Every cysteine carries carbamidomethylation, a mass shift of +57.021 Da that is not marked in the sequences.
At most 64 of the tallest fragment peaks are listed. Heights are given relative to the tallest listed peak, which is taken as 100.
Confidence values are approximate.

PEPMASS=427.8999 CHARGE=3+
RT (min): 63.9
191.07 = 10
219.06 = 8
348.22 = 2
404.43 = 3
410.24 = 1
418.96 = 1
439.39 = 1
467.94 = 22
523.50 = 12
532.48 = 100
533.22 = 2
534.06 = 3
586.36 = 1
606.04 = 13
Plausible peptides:
#1 AFEGFKVEQVK (confidence 90%)
Modifications: none | Backbone bonds with an ion: 3 of 10 | Protein: 2,3-bisphosphoglycerate-independent phosphoglycerate mutase (gpmI, P64269) | Location: 272-282 | Protein's organism: Staphylococcus aureus | Observed mass: 1280.678 Da | Order not shown by the fragments: G4-K11
Peak identities: {"467.94": "y8++", "532.48": "y9++", "606.04": "y10++", "404.43": "y10+++", "219.06": "b2", "348.22": "b3", "523.50": "y9-H2O++", "191.07": "a2"}

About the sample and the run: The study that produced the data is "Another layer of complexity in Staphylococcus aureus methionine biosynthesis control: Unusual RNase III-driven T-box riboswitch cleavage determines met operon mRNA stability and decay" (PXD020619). Sample species: Staphylococcus aureus subsp. aureus str. Newman. Digestion of the proteins employed trypsin. Precursors were fragmented using CID. The fragment scans are low resolution (about ±0.5 m/z).